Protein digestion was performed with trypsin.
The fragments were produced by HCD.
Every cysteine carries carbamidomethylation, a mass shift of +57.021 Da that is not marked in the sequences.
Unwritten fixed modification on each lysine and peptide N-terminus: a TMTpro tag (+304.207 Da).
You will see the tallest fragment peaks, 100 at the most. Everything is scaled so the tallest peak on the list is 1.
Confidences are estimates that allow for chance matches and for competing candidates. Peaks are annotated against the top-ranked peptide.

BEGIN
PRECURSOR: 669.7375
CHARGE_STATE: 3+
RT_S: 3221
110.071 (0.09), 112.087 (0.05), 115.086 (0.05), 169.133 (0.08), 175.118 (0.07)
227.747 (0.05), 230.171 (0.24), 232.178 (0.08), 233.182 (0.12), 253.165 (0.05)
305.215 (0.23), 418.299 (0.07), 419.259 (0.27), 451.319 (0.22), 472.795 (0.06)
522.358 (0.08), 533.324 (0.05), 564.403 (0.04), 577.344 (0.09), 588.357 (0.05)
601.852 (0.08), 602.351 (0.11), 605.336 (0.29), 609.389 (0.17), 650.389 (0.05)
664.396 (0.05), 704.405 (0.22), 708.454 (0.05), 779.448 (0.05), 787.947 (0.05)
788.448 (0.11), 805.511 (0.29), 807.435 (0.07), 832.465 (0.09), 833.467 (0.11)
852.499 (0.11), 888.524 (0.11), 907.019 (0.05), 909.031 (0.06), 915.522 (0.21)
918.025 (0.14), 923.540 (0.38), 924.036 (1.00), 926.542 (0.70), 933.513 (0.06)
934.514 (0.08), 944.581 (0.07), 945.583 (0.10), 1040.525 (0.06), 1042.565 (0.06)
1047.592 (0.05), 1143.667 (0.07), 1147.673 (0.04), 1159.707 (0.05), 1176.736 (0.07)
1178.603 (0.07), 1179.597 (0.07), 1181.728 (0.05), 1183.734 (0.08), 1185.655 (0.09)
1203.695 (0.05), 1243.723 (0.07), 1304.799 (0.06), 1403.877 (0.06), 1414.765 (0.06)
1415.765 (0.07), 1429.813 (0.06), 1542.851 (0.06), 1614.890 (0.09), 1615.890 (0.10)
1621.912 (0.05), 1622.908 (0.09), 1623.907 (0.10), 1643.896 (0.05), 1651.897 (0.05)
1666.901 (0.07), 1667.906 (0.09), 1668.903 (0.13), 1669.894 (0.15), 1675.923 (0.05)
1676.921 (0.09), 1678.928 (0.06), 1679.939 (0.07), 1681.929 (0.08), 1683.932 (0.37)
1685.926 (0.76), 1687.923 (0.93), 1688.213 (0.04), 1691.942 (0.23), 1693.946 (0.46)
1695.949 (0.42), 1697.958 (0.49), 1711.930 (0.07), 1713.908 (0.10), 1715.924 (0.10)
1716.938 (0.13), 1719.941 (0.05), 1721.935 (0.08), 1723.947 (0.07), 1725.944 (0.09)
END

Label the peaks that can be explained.
451.319 → y1
522.358 → y2
609.389 → y3
708.454 → y4
805.511 → y5
419.259 → b1
605.336 → b2
704.405 → b3
832.465 → b4
933.513 → b5
601.852 → b7(2+)
944.581 → y6-17
472.795 → y6-17(2+)
577.344 → a2
112.087 → immonium R-17
305.215 → cleaved tag
602.351 → b7(2+) M+1

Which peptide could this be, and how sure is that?
1) NWVQTLRPVSAK	99%

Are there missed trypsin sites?
None.

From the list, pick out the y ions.
y1, y2, y3, y4 and y5.

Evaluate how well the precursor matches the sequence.
The m/z should be 669.7380 in theory, so the error is -0.8 ppm.